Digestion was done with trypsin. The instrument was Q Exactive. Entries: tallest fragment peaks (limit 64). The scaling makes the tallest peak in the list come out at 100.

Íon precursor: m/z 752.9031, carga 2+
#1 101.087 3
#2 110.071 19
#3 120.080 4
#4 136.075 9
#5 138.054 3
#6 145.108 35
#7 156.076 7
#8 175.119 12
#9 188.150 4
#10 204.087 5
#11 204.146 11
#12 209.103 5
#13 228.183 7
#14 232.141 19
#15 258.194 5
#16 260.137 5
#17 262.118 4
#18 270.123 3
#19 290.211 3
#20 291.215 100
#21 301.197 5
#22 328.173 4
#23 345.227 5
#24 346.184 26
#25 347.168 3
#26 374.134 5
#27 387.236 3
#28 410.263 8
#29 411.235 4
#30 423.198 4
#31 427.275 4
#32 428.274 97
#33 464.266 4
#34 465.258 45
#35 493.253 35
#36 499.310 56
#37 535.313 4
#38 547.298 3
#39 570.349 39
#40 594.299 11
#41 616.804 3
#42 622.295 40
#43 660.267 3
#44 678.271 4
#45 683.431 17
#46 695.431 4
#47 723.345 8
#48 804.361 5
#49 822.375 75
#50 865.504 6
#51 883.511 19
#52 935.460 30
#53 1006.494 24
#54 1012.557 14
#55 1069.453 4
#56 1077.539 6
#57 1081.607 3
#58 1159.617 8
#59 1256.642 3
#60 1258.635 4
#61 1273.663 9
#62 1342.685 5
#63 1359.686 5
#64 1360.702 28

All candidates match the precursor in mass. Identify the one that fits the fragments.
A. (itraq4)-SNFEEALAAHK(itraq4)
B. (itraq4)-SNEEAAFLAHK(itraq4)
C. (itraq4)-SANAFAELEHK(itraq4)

Answer: A ((itraq4)-SNFEEALAAHK(itraq4)). b and y ion matches: 17 for A, 9 for B and 5 for C.

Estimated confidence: 0.99
Peaks accounted for: 291.215 (y1); 428.274 (y2); 499.310 (y3); 570.349 (y4); 683.431 (y5); 883.511 (y7); 1012.557 (y8); 1159.617 (y9); 1273.663 (y10); 232.141 (b1); 346.184 (b2); 493.253 (b3); 622.295 (b4); 822.375 (b6); 935.460 (b7); 1006.494 (b8); 1077.539 (b9); 410.263 (y2-H2O); 865.504 (y7-H2O); 1256.642 (y10-NH3); 328.173 (b2-H2O); 804.361 (b6-H2O); 204.146 (a1); 465.258 (a3); 594.299 (a4); 209.103 (int. AH); 262.118 (int. NF); 110.071 (immonium H); 120.080 (immonium F); 145.108 (cleaved tag)